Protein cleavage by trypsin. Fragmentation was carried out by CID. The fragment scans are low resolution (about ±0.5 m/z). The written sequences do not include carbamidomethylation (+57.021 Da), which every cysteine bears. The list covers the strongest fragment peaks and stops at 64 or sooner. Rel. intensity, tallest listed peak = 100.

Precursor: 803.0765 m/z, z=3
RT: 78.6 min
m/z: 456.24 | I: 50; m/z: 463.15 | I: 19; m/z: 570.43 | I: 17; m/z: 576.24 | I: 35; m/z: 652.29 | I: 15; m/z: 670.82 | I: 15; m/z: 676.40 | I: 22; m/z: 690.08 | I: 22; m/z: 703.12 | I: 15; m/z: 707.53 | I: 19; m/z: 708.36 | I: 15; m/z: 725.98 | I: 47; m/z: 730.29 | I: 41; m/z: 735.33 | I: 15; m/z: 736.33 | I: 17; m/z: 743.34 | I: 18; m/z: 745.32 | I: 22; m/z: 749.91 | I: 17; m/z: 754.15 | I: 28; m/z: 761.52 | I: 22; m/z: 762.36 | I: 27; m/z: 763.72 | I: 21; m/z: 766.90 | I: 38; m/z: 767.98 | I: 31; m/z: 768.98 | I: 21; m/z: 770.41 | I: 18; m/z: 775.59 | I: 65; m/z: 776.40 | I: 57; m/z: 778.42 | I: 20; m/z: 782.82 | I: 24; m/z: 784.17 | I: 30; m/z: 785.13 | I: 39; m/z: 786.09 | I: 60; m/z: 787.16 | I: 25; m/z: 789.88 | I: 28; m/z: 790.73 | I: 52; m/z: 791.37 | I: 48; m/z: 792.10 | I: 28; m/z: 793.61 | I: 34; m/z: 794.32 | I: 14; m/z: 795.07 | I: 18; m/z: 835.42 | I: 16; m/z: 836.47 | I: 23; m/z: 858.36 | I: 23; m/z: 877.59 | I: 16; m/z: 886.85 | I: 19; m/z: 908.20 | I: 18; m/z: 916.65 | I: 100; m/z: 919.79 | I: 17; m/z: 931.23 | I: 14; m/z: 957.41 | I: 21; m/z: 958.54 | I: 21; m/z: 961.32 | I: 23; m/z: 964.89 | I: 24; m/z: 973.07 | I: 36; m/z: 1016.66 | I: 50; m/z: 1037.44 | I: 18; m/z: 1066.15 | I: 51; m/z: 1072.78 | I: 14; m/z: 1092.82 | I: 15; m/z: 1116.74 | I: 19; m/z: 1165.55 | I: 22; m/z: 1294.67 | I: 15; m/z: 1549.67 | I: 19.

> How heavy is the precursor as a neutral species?
2406.208 Da [(m/z − 1.00728) × 3].

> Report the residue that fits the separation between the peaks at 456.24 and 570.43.
Gap of 114.19 observed, consistent with residue mass 114.04 for asparagine (N).

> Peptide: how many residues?
20 residues.

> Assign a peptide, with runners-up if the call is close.
YLWIPYTDTVVVVQCNPPSR
P(correct): 0.99

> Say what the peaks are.
y4 456.24, y5 570.43, y6 730.29, y7 858.36, y8 957.41, y13++ 736.33, y14++ 786.09, y16++ 916.65, y17++ 973.07, y18++ 1066.15, b3 463.15, b4 576.24, b6 836.47, b11++ 676.40, b12++ 725.98, b13 1549.67, b13++ 775.59, b15++ 919.79

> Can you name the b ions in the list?
b3, b4, b6, b11, b12, b13 and b15.

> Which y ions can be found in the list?
y4, y5, y6, y7, y8, y13, y14, y16, y17 and y18.